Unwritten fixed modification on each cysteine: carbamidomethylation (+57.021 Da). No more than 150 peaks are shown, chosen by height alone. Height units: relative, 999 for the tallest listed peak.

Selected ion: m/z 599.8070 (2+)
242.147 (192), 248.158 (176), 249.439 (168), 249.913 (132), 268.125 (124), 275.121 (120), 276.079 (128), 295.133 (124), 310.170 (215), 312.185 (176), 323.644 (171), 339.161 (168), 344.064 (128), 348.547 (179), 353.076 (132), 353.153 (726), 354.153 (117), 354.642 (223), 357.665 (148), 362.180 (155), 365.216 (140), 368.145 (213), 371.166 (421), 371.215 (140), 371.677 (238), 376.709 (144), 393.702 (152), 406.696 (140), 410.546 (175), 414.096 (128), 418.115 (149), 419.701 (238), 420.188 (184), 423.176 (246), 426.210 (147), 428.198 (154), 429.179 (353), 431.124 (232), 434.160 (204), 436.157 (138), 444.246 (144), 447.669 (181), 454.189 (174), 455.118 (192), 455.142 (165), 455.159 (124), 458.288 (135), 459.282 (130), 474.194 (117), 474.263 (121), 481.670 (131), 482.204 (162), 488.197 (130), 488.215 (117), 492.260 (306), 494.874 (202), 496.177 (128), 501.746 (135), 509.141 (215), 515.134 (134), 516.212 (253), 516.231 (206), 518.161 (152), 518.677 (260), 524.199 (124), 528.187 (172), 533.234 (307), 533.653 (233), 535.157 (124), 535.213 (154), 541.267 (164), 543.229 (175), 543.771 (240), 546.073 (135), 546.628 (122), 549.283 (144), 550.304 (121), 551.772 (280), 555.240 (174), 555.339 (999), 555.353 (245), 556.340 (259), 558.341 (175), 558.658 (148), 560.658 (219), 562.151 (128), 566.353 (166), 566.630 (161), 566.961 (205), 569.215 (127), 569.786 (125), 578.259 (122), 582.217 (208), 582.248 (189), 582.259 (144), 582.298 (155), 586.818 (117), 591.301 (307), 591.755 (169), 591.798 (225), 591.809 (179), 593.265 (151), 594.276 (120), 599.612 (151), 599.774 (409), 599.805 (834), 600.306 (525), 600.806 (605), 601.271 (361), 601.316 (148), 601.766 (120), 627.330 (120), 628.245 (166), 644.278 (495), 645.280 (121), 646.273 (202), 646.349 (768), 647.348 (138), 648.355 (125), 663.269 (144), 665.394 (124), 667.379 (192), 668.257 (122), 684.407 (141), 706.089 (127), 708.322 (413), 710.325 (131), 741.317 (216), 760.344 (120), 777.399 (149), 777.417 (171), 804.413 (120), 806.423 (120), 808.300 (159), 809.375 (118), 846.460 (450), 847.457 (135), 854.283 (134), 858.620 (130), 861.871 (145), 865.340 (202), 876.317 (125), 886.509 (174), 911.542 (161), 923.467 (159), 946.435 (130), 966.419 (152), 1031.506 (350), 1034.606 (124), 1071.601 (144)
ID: TNHYQPPLTK
Confidence in the match: 0.99
Lower-ranked matches: none close
PTMs: none
Chemical formula: C54H83N15O16
Monoisotopic mass: 1197.6142 Da
Precursor error: -12.3 ppm
Backbone bonds with an ion: 8 of 9
Neutral mass: 1197.599 Da
Order not shown by the fragments: T9-K10
What each peak is: 248.158 [y2]; 353.153 [b3]; 354.153 [b3 M+1]; 371.166 [b6++]; 419.701 [b7++]; 458.288 [y4]; 492.260 [y8++]; 516.212 [b4]; 549.283 [y9++]; 555.353 [y5]; 591.301 [prec-NH3++]; 591.798 [prec-NH3++ M+1]; 599.805 [prec++]; 600.306 [prec++ M+1]; 600.806 [prec++ M+2]; 644.278 [b5]; 645.280 [b5 M+1]; 665.394 [y6-H2O]; 741.317 [b6]; 846.460 [y7]; 847.457 [y7 M+1]

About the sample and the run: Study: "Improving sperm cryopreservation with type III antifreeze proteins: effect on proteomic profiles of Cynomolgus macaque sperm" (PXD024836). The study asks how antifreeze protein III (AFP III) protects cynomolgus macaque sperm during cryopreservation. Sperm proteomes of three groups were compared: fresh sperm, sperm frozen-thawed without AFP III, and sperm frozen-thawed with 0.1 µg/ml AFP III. Recorded for this sample: organism: Macaca fascicularis; material: sperm. Peptides were generated by digestion with trypsin. Mass spectrometer: timsTOF Pro.